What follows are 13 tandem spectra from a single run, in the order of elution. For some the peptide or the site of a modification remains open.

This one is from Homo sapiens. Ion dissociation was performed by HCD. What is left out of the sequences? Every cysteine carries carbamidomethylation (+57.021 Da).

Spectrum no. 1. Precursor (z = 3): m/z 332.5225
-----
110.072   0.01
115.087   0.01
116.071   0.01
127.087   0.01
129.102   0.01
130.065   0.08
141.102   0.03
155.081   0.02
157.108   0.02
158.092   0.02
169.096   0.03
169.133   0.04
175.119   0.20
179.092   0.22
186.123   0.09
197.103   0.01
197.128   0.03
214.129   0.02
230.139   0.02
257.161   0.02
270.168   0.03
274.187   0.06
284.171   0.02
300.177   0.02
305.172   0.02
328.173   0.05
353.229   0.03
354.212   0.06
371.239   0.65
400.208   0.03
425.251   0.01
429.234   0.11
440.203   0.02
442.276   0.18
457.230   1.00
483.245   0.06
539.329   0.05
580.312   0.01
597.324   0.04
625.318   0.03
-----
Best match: RGWGPAPVR (prob. 99%)
Formula: C45H70N16O10
Theoretical neutral mass: 994.5461 Da
Intensity explained: 84%
Organism: Homo sapiens
Peak assignments:
127.087  internal GP-CO
141.102  internal PA-CO
155.081  internal GP
157.108  y1-H2O
158.092  y1-NH3
169.096  internal PA
169.133  internal PV-CO
175.119  y1
186.123  y3^2
197.103  b2-NH3
197.128  internal PV
214.129  b2
257.161  y2-NH3
270.168  y5^2
274.187  y2
353.229  y3-H2O
354.212  y3-NH3
371.239  y3
400.208  b3
425.251  y4-NH3
429.234  a4
440.203  b4-NH3
442.276  y4
457.230  b4
539.329  y5
597.324  a6
625.318  b6

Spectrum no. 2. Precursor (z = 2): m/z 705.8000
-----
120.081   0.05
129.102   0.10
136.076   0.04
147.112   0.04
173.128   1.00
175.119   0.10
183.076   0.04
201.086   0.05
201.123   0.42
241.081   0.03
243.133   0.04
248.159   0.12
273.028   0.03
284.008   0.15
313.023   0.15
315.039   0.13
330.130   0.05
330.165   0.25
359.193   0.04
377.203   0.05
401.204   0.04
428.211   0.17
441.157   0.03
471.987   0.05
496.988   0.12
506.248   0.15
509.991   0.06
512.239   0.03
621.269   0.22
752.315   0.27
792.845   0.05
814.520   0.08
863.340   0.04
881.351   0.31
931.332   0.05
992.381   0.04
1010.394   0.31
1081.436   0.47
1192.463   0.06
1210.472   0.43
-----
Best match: SLEAEEMDEETK (prob. 99%)
Formula: C56H91N13O27S
Theoretical neutral mass: 1409.5868 Da
Intensity explained: 78%
Organism: Homo sapiens
Peak assignments:
129.102  y1-H2O
147.112  y1
173.128  a2
183.076  internal EA-H2O
201.086  internal EA
201.123  b2
243.133  internal LE
248.159  y2
330.130  internal EAE
330.165  b3
359.193  y3-H2O
377.203  y3
401.204  b4
506.248  y4
512.239  b5-H2O
621.269  y5
752.315  y6
863.340  y7-H2O
881.351  y7
992.381  y8-H2O
1010.394  y8
1081.436  y9
1192.463  y10-H2O
1210.472  y10

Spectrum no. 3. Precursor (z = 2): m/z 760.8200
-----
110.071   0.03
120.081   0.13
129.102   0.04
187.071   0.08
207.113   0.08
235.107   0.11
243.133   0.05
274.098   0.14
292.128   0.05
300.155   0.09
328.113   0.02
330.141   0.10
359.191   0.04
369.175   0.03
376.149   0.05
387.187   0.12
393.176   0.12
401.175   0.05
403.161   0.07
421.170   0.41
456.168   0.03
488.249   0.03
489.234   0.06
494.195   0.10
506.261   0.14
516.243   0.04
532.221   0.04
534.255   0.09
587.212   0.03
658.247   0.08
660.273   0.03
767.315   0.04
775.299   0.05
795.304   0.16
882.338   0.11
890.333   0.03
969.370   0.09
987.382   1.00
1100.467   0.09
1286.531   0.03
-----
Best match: FSGEIPDDQMAHSS (prob. 99%)
Formula: C63H93N17O25S
Theoretical neutral mass: 1519.6249 Da
Intensity explained: 83%
Organism: Homo sapiens
Peak assignments:
110.071  imm H
120.081  imm F
187.071  internal GE
207.113  a2
235.107  b2
243.133  internal EI
292.128  b3
300.155  internal GEI
328.113  internal PDD
330.141  y3
387.187  internal SGEI
393.176  a4
401.175  y4
403.161  b4-H2O
421.170  b4
456.168  internal PDDQ
494.195  y9^2
506.261  a5
516.243  b5-H2O
532.221  y5
534.255  b5
587.212  internal PDDQM
658.247  internal PDDQMA
660.273  y6
775.299  y7
890.333  y8
969.370  y9-H2O
987.382  y9
1100.467  y10
1286.531  y12

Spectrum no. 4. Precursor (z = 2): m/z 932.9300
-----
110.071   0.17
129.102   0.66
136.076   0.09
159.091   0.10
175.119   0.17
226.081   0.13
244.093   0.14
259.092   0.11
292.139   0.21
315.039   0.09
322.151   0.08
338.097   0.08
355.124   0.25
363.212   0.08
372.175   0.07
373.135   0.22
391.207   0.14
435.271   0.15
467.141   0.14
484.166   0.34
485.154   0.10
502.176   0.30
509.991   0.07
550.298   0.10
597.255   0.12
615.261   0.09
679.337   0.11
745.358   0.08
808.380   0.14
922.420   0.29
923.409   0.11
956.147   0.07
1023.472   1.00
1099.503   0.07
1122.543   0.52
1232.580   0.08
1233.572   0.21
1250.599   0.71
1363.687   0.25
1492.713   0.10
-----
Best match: ENEEIQVTNEEDFIR (prob. 99%)
Formula: C78H121N21O32
Theoretical neutral mass: 1863.8487 Da
Intensity explained: 72%
Organism: Homo sapiens
Peak assignments:
175.119  y1
226.081  b2-H2O
244.093  b2
259.092  internal EE
355.124  b3-H2O
372.175  internal EEI
373.135  b3
435.271  y3
484.166  b4-H2O
485.154  b4-NH3
502.176  b4
550.298  y4
597.255  b5-H2O
615.261  b5
679.337  y5
808.380  y6
922.420  y7
1023.472  y8
1122.543  y9
1232.580  y10-H2O
1233.572  y10-NH3
1250.599  y10
1363.687  y11
1492.713  y12

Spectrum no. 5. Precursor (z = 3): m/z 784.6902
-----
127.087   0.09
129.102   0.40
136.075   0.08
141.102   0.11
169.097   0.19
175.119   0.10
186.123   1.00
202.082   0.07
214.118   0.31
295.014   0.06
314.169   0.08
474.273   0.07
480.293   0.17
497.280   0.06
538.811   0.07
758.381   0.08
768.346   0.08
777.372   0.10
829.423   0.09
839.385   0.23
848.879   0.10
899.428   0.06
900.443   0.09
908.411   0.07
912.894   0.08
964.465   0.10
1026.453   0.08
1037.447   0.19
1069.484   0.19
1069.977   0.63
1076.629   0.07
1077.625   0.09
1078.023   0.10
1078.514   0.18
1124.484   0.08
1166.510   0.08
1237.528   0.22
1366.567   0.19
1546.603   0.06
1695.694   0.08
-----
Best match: NVSNLQ[Deamidated]ESLEAEEMDEETKR (prob. 80%) / NVSN[Deamidated]LQESLEAEEMDEETKR (prob. 15%)
Organism: Homo sapiens
Peak assignments for the leading candidate:
175.119  y1
186.123  a2
202.082  internal SN
214.118  b2
314.169  internal LEA
768.346  b7-H2O
777.372  y6
908.411  y7
912.894  y15^2
1026.453  y17^2
1037.447  y8
1069.977  y18^2
1166.510  y9
1237.528  y10
1366.567  y11

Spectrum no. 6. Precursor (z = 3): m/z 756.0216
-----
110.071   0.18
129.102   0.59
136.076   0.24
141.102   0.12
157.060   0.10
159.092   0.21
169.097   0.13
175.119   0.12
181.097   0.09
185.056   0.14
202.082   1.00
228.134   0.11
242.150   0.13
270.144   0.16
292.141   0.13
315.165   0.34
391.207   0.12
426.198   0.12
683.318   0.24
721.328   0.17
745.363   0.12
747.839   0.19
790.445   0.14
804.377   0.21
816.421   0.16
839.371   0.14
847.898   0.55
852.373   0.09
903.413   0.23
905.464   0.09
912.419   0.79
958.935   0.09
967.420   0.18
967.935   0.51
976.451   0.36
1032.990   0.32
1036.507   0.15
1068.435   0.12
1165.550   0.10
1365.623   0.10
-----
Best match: SNLQESLEAEEMDEETKRK (prob. 99%)
Formula: C91H152N26O39S
Theoretical neutral mass: 2265.0431 Da
Intensity explained: 71%
Organism: Homo sapiens
Peak assignments:
129.102  y1-H2O
185.056  b2-NH3
202.082  b2
228.134  internal NL
242.150  internal LQ
315.165  b3
426.198  b4-NH3
683.318  y11^2
747.839  y12^2
790.445  y6
804.377  y13^2
847.898  y14^2
903.413  y15-H2O^2
905.464  y7
912.419  y15^2
967.935  y16-NH3^2
976.451  y16^2
1032.990  y17^2
1036.507  y8
1165.550  y9
1365.623  y11

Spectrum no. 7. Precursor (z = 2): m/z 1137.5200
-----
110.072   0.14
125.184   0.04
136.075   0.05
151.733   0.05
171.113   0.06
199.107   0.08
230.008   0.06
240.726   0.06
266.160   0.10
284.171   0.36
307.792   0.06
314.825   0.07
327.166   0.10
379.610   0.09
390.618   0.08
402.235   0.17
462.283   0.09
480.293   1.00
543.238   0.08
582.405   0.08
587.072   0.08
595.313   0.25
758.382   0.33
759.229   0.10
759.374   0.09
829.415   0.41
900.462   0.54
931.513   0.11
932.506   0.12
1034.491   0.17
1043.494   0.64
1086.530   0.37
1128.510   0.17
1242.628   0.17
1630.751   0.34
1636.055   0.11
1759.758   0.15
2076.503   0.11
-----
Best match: [Acetyl]-SPTQESCTVGVWAAYDPVHK (prob. 90%)
Formula: C100H148N26O33S
Theoretical neutral mass: 2273.0423 Da
Intensity explained: 60%
Organism: Homo sapiens
Peak assignments:
110.072  imm H
136.075  imm Y
199.107  a2
266.160  y2-H2O
284.171  y2
327.166  internal PTQ
462.283  y4-H2O
480.293  y4
543.238  internal PTQES
595.313  y5
758.382  y6
829.415  y7
900.462  y8
1086.530  y9
1128.510  p-H2O^2
1242.628  y11

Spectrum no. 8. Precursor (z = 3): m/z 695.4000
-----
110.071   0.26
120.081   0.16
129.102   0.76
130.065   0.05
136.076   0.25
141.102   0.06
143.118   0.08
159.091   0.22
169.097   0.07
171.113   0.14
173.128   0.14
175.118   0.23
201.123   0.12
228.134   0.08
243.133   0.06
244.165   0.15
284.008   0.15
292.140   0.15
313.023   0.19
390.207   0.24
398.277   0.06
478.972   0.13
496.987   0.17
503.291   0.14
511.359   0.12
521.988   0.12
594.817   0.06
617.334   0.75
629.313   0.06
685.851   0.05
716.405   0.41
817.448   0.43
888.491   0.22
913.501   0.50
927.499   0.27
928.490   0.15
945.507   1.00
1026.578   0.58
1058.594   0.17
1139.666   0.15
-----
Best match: KVAVIDTEGLLGATVNLSQR (prob. 90%)
Formula: C90H158N26O30
Theoretical neutral mass: 2083.1637 Da
Intensity explained: 66%
Organism: Homo sapiens
Peak assignments:
141.102  b3-H2O^2
143.118  internal VA-CO
171.113  internal VA
173.128  internal TV-CO
175.118  y1
201.123  internal TV
228.134  internal NL
390.207  y3
398.277  b4
503.291  y4
511.359  b5
617.334  y5
716.405  y6
817.448  y7
888.491  y8
913.501  b9
927.499  y9-H2O
928.490  y9-NH3
945.507  y9
1026.578  b10
1058.594  y10
1139.666  b11

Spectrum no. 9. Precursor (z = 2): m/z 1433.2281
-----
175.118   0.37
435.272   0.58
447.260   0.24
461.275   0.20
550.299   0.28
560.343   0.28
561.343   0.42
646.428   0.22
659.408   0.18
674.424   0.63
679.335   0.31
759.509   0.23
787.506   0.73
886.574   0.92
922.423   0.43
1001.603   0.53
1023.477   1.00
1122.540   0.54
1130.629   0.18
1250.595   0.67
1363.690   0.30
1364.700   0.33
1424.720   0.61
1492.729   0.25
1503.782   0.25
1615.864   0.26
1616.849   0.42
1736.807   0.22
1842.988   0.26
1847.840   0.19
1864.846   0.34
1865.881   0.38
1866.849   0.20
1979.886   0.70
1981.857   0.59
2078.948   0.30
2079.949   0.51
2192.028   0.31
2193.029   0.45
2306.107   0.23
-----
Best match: KVVSFLLVDENEEIQVTNEEDFIR (prob. 99%)
Formula: C127H201N31O44
Theoretical neutral mass: 2864.4444 Da
Intensity explained: 83%
Organism: Homo sapiens
Peak assignments:
175.118  y1
435.272  y3
447.260  internal VSFL
461.275  internal SFLL
550.299  y4
561.343  b5
646.428  a6
674.424  b6
679.335  y5
759.509  a7
787.506  b7
886.574  b8
922.423  y7
1001.603  b9
1023.477  y8
1122.540  y9
1130.629  b10
1250.595  y10
1363.690  y11
1364.700  y11+i
1424.720  p-NH3^2
1492.729  y12
1615.864  b14
1842.988  b16
1847.840  y15-NH3
1864.846  y15
1979.886  y16
2078.948  y17
2079.949  y17+i
2192.028  y18
2193.029  y18+i

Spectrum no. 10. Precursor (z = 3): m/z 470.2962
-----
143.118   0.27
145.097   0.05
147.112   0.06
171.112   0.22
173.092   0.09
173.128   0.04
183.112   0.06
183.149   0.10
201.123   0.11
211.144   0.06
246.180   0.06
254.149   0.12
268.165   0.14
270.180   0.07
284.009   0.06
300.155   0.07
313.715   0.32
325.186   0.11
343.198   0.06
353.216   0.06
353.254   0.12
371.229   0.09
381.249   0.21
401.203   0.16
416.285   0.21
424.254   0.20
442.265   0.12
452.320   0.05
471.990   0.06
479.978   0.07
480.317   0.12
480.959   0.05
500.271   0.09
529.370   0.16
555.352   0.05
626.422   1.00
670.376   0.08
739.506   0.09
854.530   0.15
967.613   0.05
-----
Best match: AVVTAIDIPLGLVK (prob. 99%)
Formula: C66H117N15O18
Theoretical neutral mass: 1407.8701 Da
Intensity explained: 85%
Organism: Homo sapiens
Peak assignments:
143.118  a2
145.097  internal TA-CO
147.112  y1
171.112  b2
173.092  internal TA
173.128  internal VT-CO
183.112  internal VT-H2O
183.149  internal IP-CO
201.123  internal VT
211.144  internal IP
246.180  y2
268.165  internal PLG
270.180  b3
300.155  internal AID
313.715  y6^2
353.216  b4-H2O
371.229  b4
381.249  internal IPLG
401.203  internal TAID
416.285  y4
424.254  b5-H2O
442.265  b5
480.317  internal PLGLV
529.370  y5
555.352  b6
626.422  y6
670.376  b7
739.506  y7
854.530  y8
967.613  y9

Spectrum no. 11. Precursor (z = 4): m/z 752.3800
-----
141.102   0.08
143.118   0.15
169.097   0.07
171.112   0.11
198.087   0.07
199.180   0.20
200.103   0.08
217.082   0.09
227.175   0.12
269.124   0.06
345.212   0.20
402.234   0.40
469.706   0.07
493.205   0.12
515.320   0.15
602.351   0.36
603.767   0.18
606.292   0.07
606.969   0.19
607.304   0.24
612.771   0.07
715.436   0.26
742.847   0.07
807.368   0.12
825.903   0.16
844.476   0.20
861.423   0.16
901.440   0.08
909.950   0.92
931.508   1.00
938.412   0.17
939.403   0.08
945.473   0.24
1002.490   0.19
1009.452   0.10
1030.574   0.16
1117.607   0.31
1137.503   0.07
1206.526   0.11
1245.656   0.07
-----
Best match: NNNAAQRLLDGMNFMAQSVSELSLGPTK (prob. 90%)
Formula: C126H208N38O43S2
Theoretical neutral mass: 3005.4699 Da
Intensity explained: 51%
Organism: Homo sapiens
Peak assignments:
143.118  internal LG-CO
171.112  internal LG
199.180  internal LL-CO
200.103  internal AQ
217.082  internal SE
227.175  internal LL
345.212  y3
402.234  y4
515.320  y5
602.351  y6
715.436  y7
844.476  y8
931.508  y9
1030.574  y10
1117.607  y11
1245.656  y12

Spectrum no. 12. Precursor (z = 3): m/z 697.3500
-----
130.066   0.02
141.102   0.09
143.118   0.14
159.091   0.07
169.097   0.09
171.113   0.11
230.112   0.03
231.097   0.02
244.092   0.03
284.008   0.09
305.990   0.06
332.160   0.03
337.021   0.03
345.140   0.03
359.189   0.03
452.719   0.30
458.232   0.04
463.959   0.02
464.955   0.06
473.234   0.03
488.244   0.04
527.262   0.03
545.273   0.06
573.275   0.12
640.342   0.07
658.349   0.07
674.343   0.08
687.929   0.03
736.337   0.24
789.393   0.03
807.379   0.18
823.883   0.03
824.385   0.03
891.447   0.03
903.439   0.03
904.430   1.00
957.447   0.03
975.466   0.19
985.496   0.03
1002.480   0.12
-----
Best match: AVTSWLTDQIAPAYWRPN[Deamidated] (prob. 99%)
Formula: C97H140N24O28
Theoretical neutral mass: 2089.0269 Da
Intensity explained: 83%
Organism: Homo sapiens
Peak assignments:
141.102  internal AP-CO
143.118  a2
159.091  imm W
169.097  internal AP
171.113  b2
231.097  y2
244.092  internal DQ
332.160  internal PAY
345.140  internal TDQ
359.189  b4
452.719  y7^2
488.244  y8^2
527.262  b5-H2O
545.273  b5
573.275  y4
640.342  b6-H2O
658.349  b6
674.343  internal PAYWR
736.337  y5
807.379  y6
904.430  y7
975.466  y8
1002.480  b9

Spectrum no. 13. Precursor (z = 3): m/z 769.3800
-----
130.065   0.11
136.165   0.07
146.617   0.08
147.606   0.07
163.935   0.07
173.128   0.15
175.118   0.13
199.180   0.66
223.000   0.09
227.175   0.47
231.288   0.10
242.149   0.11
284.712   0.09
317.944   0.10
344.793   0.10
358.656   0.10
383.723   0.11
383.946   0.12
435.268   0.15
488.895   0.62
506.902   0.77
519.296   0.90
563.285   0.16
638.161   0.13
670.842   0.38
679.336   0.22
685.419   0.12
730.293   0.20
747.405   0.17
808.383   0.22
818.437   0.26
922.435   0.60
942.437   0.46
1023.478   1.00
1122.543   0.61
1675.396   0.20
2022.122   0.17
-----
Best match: LLVDENEEIQVTNEEDFIR at M+1 (prob. 90%)
Formula: C99H157N25O38
Theoretical neutral mass: 2304.1121 Da
Intensity explained: 46%
Organism: Homo sapiens
Peak assignments:
175.118  y1
199.180  a2
227.175  b2
242.149  internal IQ
435.268  y3
679.336  y5
808.383  y6
922.435  y7
942.437  b8
1023.478  y8
1122.543  y9